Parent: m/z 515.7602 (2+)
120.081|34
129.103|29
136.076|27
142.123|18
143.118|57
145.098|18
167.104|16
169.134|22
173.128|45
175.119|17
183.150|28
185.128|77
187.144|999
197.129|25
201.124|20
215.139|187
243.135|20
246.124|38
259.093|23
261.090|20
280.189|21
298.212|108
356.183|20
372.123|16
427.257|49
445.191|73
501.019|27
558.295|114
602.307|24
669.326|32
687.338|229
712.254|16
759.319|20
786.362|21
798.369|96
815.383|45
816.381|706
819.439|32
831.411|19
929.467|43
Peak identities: 185.128 (y1), 187.144 (a2), 197.129 (b2-H2O), 215.139 (b2), 243.135 (int(LE)), 259.093 (int(EE)), 261.090 (int(EM)), 298.212 (y2), 427.257 (y3), 558.295 (y4), 669.326 (y5-H2O), 687.338 (y5), 798.369 (y6-H2O), 816.381 (y6), 929.467 (y7)
Possible peptides:
1. TLEEMELR(+10.01): firm
PTMs: a heavy SILAC label on R8
Calculated mass: 1029.5040 Da
Error: +1.8 ppm
Observed mass: 1029.506 Da
Stretches of unproven order: none

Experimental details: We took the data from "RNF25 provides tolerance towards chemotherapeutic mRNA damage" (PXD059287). Organism: Homo sapiens. Sample details: strain: HAP1; material: cells; dose: 5 µM; time: 4 hours; extract: diGly (ubiquitin remnant) peptide enrichment. For digestion, trypsin was used. Peptides were fragmented with HCD and the spectra were recorded on Q Exactive Plus.